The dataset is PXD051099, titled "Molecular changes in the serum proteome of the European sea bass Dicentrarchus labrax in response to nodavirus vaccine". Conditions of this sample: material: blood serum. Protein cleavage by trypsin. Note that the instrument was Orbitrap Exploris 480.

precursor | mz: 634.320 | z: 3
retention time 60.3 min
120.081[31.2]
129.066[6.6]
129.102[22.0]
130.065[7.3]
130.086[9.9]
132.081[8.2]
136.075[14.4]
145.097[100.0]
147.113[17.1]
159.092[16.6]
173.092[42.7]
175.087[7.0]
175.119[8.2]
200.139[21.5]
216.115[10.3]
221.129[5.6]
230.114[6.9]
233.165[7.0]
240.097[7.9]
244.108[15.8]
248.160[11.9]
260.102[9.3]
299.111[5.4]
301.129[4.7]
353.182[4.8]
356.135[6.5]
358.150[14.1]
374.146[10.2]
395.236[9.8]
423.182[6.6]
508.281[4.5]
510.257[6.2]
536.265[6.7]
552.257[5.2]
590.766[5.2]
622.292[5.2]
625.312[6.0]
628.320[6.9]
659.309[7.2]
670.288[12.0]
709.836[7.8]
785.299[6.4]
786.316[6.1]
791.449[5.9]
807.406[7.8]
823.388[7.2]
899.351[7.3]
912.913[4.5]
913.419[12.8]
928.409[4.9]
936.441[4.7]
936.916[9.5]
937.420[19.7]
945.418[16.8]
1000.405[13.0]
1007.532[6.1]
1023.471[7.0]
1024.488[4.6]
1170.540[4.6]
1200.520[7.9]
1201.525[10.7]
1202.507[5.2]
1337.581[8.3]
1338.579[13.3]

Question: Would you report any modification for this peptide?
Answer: Yes. Reportable: carbamidomethylation on C14.

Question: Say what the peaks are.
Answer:
* 147.113 = y1 +K
* 622.292 = y5
* 807.406 = y7 +GK
* 936.441 = y8 +E
* 1023.471 = y9 +S
* 1170.540 = y10 +F
* 659.309 = y11++ +F
* 709.836 = y12++ +T
* 129.102 = y1-H2O
* 130.086 = y1-NH3
* 240.097 = b2-NH3
* 353.182 = b3-NH3
* 628.320 = precursor-H2O+++
* 120.081 = Imm-F

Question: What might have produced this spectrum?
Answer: QQLLTFFSEGKSEC[Carbamidomethyl]VK
Estimated probability: 99%

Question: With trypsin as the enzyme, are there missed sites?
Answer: 1, namely after K11.

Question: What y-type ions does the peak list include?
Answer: y1, y5, y7, y8, y9, y10, y11 and y12.

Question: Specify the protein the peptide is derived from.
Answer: A disintegrin and metalloproteinase with thrombospondin motifs 13 (adamts13, A0A8C4IU10), residues 250 to 265.